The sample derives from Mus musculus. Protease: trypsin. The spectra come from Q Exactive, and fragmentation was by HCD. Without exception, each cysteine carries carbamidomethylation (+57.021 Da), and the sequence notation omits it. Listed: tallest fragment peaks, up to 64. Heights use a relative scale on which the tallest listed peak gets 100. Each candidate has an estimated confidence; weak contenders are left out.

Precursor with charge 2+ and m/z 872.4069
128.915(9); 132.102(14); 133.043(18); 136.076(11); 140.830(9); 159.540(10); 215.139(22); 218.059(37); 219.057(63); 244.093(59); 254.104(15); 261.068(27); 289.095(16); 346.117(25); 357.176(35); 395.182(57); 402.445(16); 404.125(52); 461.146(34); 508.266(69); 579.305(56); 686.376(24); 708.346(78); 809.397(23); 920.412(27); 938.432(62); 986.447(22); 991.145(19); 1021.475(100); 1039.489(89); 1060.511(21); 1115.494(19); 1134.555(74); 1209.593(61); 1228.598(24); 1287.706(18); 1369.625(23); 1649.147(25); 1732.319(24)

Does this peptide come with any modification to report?
None.

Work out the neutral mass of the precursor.
That works out to 1742.799 Da: (m/z − 1.00728) × 2.

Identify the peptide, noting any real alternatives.
AWHLAETETLGCQDL, near certain

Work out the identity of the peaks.
1021.475  b9-H2O
1039.489  b9
708.346  b6
1134.555  b10-H2O
508.266  b4
938.432  b8
1209.593  b11
244.093  internal QD
395.182  b3
579.305  b5
404.125  internal CQD
218.059  internal GC
357.176  y3-H2O
461.146  internal GCQD
346.117  internal GCQ
1369.625  b12
809.397  b7
215.139  internal TL
133.043  imm(C(cam))
289.095  internal CQ
132.102  y1

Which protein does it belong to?
Tumor necrosis factor receptor superfamily member 3 (Ltbr, P50284), residues 401 to 415.

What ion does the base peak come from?
Peak m/z 1021.475 -> b9-H2O: the first 9 residues (AWHLAETET), charge 1+ after loss of water.

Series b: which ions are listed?
b3, b4, b5, b6, b7, b8, b9, b11 and b12.

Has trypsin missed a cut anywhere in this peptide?
None.